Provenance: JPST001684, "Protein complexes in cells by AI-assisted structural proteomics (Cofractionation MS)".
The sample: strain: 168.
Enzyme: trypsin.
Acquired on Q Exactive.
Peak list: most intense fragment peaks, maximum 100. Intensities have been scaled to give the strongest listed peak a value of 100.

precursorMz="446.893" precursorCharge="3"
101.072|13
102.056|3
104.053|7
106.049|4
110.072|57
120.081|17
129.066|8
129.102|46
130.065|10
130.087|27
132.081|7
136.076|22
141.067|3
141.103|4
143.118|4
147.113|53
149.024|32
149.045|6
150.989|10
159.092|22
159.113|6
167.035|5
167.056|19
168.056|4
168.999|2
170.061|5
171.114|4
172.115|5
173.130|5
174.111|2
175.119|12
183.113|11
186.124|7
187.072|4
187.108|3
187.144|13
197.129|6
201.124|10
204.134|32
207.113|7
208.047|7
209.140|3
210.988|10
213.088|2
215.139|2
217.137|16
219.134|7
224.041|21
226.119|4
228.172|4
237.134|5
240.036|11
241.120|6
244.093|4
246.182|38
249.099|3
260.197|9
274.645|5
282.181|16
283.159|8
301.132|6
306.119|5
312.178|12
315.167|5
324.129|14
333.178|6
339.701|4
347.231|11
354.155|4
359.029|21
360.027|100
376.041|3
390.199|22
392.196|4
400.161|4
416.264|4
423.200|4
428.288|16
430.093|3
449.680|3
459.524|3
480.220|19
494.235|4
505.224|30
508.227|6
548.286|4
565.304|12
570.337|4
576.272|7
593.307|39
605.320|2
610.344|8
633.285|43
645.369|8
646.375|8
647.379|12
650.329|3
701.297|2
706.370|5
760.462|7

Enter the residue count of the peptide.
It has 14 residues.

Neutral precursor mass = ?
1337.657 Da [(m/z − 1.00728) × 3].

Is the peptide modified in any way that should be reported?
The answer is yes: deamidation on N10.

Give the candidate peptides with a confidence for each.
GEHVGLIGAN[Deamidated]GEGK (99%)

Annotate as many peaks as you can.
{"y1": 147.113, "y2": 204.134, "y3": 333.178, "y4": 390.199, "y5": 505.224, "y7": 633.285, "b2": 187.072, "b3": 324.129, "b4": 423.200, "b5": 480.220, "b6": 593.307, "y1-H2O": 129.102, "y1-NH3": 130.087, "y2-H2O": 186.124, "y2-NH3": 187.108, "y3-H2O": 315.167, "b3-H2O": 306.119, "int GAN[Deamidated]": 244.093, "imm E": 102.056, "imm H": 110.072}

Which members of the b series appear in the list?
b2, b3, b4, b5 and b6.